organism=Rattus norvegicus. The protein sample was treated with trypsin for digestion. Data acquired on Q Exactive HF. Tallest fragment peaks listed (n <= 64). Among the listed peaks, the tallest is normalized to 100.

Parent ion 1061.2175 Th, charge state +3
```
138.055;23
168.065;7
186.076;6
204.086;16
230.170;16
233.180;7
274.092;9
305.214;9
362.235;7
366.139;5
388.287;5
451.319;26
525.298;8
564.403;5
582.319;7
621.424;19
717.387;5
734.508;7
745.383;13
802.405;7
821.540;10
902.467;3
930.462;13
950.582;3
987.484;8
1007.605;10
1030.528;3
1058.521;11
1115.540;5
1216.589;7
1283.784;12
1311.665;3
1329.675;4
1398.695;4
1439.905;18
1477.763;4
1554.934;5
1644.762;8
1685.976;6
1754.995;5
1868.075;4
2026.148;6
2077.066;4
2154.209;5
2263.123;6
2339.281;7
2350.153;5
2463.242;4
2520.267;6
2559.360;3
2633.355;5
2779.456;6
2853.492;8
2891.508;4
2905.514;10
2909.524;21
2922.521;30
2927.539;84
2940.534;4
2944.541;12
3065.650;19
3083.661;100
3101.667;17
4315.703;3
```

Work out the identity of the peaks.
ion	m/z
intact tag	305.214
b1	362.235
y1	451.319
b2	525.298
y2	564.403
b3	582.319
y3	621.424
a4	717.387
y4	734.508
b4	745.383
b5	802.405
y5	821.540
a6	902.467
b6	930.462
y6	950.582
b7	987.484
y7	1007.605
a8	1030.528
b8	1058.521
b9	1115.540
b10	1216.589
b11-18	1311.665
b11	1329.675
b12-98	1398.695
y8	1439.905
y9	1554.934
b14-98	1644.762
y10	1685.976
y11-98	1754.995
y12-98	1868.075
y14-98	2026.148
b15-98	2077.066
y16-98	2154.209
b17-98	2263.123
y18-98	2339.281
b18-98	2350.153
b19-98	2463.242
b20-98	2520.267
y20-98	2559.360
b21-98	2633.355

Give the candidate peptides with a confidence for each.
[+304.2071]-GYGYGQGAGTLS[+79.9663]MDK[+304.2071]GESLGIK[+304.2071], probability 99%

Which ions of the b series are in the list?
b1, b2, b3, b4, b5, b6, b7, b8, b9, b10 and b11.